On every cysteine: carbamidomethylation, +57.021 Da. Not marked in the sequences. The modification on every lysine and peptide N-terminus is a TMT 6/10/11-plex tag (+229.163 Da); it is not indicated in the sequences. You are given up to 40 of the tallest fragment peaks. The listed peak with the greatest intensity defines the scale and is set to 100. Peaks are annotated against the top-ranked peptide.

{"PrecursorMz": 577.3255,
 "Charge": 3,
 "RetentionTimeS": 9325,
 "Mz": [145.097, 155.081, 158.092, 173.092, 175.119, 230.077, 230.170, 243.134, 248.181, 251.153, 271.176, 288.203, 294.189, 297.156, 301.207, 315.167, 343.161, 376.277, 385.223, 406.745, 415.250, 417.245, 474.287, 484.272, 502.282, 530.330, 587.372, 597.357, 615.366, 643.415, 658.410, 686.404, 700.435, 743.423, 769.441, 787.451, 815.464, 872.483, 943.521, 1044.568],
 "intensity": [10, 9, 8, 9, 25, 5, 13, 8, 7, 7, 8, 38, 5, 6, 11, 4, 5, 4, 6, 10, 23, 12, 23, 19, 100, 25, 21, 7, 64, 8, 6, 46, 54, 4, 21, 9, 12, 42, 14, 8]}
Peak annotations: 175.119 [y1 +R]; 288.203 [y2 +L]; 417.245 [y3 +E]; 530.330 [y4 +I]; 643.415 [y5 +L]; 700.435 [y6 +G]; 815.464 [y7 +D]; 872.483 [y8 +G]; 943.521 [y9 +A]; 1044.568 [y10 +T]; 301.207 [b1 +A]; 415.250 [b2 +N]; 502.282 [b3 +S]; 615.366 [b4 +L]; 686.404 [b5 +A]; 787.451 [b6 +T]; 158.092 [y1-NH3]; 271.176 [y2-NH3]; 484.272 [b3-H2O]; 597.357 [b4-H2O]; 769.441 [b6-H2O]; 474.287 [a3]; 587.372 [a4]; 658.410 [a5]; 145.097 [int(AT-CO)]; 155.081 [int(AT-H2O)]; 173.092 [int(AT)]; 230.077 [int(GDG)]; 243.134 [int(IE)]; 297.156 [int(NSL-H2O)]; 315.167 [int(NSL)]; 343.161 [int(GDGL)]; 230.170 [whole tag]
Putative IDs: {"ANSLATAGDGLIELR": "high"}
Modified residues: only the fixed ones | Mass error: -1.5 ppm | Bond coverage: 14 of 14 | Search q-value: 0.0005 | From protein: Prohibitin 1 (PHB1, P35232) | Protein's organism: Homo sapiens | Precursor neutral mass: 1728.955 Da | Peptide ends: one end was not made by the enzyme | Residues whose order the peaks leave open: none

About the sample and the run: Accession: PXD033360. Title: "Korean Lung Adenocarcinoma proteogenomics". Species sampled: Homo sapiens. Proteolysis was carried out with trypsin. The measurements used Q Exactive as the mass spectrometer and HCD for fragmentation.